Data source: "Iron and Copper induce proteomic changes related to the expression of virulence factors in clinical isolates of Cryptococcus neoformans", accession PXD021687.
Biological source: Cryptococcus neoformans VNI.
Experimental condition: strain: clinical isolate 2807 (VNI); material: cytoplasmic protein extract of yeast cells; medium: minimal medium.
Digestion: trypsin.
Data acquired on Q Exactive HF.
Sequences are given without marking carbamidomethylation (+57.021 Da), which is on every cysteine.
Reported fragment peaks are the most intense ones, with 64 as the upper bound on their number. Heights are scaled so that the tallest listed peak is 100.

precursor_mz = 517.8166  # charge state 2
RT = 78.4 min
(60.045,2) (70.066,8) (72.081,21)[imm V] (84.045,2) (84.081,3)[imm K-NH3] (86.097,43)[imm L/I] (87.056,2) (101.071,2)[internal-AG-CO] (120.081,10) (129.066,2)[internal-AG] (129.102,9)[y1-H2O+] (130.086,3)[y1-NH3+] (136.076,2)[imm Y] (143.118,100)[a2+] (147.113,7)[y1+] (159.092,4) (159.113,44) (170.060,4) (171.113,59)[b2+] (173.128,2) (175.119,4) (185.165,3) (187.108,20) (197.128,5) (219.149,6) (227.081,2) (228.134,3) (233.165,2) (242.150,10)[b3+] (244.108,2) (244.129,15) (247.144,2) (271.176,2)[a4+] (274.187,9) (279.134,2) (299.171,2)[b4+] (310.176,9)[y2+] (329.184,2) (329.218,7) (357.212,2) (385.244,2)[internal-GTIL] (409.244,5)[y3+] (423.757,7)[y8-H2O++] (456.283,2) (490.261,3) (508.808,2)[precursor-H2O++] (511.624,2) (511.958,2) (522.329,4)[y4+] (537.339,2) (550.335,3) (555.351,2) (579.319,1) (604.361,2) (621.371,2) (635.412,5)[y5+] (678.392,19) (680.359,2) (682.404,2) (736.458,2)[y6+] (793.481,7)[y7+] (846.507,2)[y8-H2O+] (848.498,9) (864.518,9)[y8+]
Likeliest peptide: GLAGTILVYK (99%)
Molecular formula: C49H83N11O13 | Calculated monoisotopic mass: 1033.6172 Da | Error: +1.4 ppm | Intensity explained: 59% | Observed mass: 1033.619 Da